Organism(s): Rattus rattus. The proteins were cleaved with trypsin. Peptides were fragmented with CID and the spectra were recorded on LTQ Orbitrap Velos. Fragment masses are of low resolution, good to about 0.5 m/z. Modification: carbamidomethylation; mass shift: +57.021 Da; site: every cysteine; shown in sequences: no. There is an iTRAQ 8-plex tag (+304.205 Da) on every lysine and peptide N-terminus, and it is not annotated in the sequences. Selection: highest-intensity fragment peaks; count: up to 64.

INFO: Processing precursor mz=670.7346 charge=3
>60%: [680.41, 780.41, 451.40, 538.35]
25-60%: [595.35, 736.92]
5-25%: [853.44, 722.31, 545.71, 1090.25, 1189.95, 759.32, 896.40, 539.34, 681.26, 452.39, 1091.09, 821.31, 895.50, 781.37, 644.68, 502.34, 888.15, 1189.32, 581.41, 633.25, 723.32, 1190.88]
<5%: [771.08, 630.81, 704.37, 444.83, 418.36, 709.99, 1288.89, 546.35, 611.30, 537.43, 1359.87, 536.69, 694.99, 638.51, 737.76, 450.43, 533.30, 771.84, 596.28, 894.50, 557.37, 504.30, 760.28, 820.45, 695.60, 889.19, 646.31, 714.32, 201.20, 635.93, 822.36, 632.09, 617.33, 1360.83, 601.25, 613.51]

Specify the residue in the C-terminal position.
K = lysine.

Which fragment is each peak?
- b10^2, 680.41
- b12^2, 780.41
- y1, 451.40
- y2, 538.35
- b8^2, 595.35
- b11^2, 736.92
- y4, 722.31
- b7^2, 545.71
- b7, 1090.25
- b4, 759.32
- y2 M+1, 539.34
- y1 M+1, 452.39
- b7 M+1, 1091.09
- y5, 821.31
- b9^2, 644.68
- y3-18, 633.25
- y4 M+1, 723.32
- y4-18, 704.37
- b2, 533.30
- b4 M+1, 760.28
- b3, 646.31
- y5 M+1, 822.36

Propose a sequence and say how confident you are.
LDLIESDVVALSK
Assignment confidence: 99%